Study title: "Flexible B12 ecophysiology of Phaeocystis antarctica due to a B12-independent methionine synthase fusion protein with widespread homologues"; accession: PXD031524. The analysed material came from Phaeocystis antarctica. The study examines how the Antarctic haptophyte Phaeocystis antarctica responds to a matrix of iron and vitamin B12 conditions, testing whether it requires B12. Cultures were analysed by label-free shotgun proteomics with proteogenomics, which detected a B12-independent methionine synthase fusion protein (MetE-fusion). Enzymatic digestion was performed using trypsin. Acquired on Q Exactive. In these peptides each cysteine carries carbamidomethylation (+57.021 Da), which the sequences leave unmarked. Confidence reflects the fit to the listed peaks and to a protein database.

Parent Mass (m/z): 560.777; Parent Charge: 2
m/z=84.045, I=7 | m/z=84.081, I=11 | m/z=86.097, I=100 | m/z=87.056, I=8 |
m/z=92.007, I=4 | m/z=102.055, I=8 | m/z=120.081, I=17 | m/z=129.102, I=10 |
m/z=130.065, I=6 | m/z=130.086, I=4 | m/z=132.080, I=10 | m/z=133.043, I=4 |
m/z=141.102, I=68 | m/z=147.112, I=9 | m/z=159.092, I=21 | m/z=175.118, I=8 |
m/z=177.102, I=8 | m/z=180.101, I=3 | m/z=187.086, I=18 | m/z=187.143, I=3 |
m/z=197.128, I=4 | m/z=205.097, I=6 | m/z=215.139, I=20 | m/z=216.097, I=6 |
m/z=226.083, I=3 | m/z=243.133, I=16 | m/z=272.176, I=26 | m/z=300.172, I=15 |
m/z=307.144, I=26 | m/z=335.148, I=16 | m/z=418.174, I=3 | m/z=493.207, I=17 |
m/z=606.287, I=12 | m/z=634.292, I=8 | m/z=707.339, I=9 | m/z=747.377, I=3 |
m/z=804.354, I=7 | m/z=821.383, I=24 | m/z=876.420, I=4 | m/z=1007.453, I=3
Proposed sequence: LWNTLGECK (prob. 0.99)
Modifications: only the fixed ones; Bonds covered: 7 of 8; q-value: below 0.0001
What each peak is:
mz,ion
147.112,y1
307.144,y2
493.207,y4
606.287,y5
707.339,y6
821.383,y7
1007.453,y8
300.172,b2
129.102,y1-H2O
130.086,y1-NH3
418.174,y3-H2O
804.354,y7-NH3
272.176,a2
187.143,int. TL-CO
197.128,int. TL-H2O
215.139,int. TL
216.097,int. NT
84.045,immonium E-H2O
84.081,immonium K-NH3
86.097,immonium L/I
87.056,immonium N
102.055,immonium E
133.043,immonium C(cam)
159.092,immonium W